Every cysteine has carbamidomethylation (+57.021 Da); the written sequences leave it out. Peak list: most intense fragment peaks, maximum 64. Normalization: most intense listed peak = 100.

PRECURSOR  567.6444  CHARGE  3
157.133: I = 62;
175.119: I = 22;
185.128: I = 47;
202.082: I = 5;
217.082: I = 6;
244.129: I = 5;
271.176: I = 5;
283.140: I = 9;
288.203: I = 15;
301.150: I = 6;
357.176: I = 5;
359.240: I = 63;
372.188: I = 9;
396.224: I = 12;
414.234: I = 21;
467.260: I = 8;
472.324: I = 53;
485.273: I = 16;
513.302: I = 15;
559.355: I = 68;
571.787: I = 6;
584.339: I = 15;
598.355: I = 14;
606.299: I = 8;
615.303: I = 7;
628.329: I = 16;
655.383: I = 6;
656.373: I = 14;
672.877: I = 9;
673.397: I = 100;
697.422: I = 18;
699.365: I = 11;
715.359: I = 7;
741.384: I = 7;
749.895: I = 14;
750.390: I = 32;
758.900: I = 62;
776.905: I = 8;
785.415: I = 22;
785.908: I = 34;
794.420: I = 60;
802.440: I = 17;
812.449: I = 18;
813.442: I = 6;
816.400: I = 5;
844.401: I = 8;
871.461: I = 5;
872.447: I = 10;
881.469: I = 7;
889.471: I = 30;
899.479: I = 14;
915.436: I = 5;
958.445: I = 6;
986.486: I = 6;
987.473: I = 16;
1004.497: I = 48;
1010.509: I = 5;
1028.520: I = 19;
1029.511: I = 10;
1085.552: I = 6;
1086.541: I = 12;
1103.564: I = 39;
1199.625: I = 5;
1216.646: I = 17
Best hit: LAGDKLVDSENSLAIR
Match confidence: 99%
Mods: none
Chemical formula: C72H125N21O26
Monoisotopic mass: 1699.9105 Da
Share of listed intensity explained: 89%
Bonds covered: 14 of 15
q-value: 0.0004
Precursor neutral mass: 1699.911 Da
Order taken from the database: G3-D4
Fragment annotation:
a2	157.133
y1	175.119
b2	185.128
int(NS)	202.082
int(SE)	217.082
int(DK)	244.129
y2-NH3	271.176
y2	288.203
int(GDK)	301.150
b4	357.176
y3	359.240
int(AGDK)	372.188
int(GDKL)	414.234
b5-H2O	467.260
y4	472.324
b5	485.273
y5	559.355
b11^2+	571.787
b6	598.355
b12-H2O^2+	606.299
b12^2+	615.303
y6-H2O	655.383
y6-NH3	656.373
y12^2+	672.877
y6	673.397
b7	697.422
y14-H2O^2+	749.895
y14-NH3^2+	750.390
y14^2+	758.900
y7-NH3	785.415
y15-NH3^2+	785.908
y15^2+	794.420
y7	802.440
b8	812.449
y8-H2O	871.461
y8-NH3	872.447
b9-H2O	881.469
y8	889.471
b9	899.479
y9-H2O	986.486
y9-NH3	987.473
y9	1004.497
b10-H2O	1010.509
b10	1028.520
y10-H2O	1085.552
y10-NH3	1086.541
y10	1103.564
y11-NH3	1199.625
y11	1216.646

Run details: Sample source (organism): Arabidopsis thaliana. The digesting enzyme was trypsin.